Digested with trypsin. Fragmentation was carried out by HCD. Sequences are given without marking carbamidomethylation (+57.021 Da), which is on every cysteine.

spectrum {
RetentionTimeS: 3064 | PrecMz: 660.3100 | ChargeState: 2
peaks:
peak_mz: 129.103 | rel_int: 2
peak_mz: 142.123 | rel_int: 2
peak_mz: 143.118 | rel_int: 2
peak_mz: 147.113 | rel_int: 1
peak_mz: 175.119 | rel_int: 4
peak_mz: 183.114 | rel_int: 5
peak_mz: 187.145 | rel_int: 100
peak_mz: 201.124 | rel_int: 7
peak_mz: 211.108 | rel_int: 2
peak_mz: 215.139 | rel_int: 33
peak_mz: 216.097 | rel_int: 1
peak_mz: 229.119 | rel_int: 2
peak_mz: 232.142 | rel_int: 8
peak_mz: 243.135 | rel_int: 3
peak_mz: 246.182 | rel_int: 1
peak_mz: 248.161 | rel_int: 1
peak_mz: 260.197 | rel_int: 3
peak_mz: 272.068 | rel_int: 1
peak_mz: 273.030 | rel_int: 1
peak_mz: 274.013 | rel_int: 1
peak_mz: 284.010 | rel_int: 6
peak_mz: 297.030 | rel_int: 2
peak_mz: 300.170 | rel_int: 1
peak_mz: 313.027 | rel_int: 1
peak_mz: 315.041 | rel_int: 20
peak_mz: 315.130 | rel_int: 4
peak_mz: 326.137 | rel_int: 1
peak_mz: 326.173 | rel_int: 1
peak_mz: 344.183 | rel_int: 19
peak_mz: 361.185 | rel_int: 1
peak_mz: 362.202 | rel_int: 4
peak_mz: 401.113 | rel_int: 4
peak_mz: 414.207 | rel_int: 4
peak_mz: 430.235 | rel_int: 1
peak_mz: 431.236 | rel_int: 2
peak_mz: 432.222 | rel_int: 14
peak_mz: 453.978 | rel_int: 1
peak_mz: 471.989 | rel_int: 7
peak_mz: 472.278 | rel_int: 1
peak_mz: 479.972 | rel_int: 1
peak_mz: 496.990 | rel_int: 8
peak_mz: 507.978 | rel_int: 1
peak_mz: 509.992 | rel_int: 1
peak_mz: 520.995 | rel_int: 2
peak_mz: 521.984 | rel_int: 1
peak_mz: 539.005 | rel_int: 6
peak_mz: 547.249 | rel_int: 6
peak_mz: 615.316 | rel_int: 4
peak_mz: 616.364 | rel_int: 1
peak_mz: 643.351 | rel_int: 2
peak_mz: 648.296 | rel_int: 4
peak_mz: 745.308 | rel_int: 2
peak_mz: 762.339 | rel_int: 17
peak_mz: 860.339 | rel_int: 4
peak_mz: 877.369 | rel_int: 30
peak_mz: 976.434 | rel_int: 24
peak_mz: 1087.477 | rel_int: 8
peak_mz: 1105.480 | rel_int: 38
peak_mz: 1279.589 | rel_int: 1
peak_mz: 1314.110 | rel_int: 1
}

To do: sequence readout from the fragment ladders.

A precursor at m/z 660.3100 with charge 2+ means a neutral mass of 1318.605 Da.

The y ladder begins at 19.018 (water plus a proton) and is read from the C-terminus:
y1 175.119: +156.101 = R
y2 232.142: +57.023 = G
y3 361.185: +129.043 = E
y4 432.222: +71.037 = A
y5 547.249: +115.027 = D
y6 648.296: +101.047 = T
y7 762.339: +114.043 = N
y8 877.369: +115.030 = D
y9 976.434: +99.065 = V
y10 1105.480: +129.046 = maybe E
Remainder from the last y ion to MH+: 214.13 = maybe L/I + T; order not shown

b ladder as read from the N-terminus, with a proton (1.007) as the base:
b2 215.139: +214.132 = maybe L/I + T; order not shown
b3 344.183: +129.044 = maybe E

Combined: [gap 214.132][gap 129.044]VDNTDAEGR. These steps give only the mass of each gap.

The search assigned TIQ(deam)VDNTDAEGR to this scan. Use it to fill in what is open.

214.132 Da is TI, whose residues add up to 214.132.
129.044 Da is Q(deam), whose residues add up to 129.043.
Calculated mass 1318.600 Da; observed 1318.605 Da.

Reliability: very high, 99%
Identified fragments:
  187.145 a2
  1105.480 y10
  215.139 b2
  877.369 y8
  976.434 y9
  344.183 b3
  762.339 y7
  432.222 y4
  232.142 y2
  1087.477 y10-H2O
  201.124 internal-Q(deam)V-CO
  547.249 y5
  648.296 y6
  414.207 y4-H2O
  175.119 y1
  860.339 y8-NH3
  243.135 internal-IQ(deam)
  229.119 internal-Q(deam)V
  745.308 y7-NH3
  361.185 y3
  216.097 internal-NT
  326.173 b3-H2O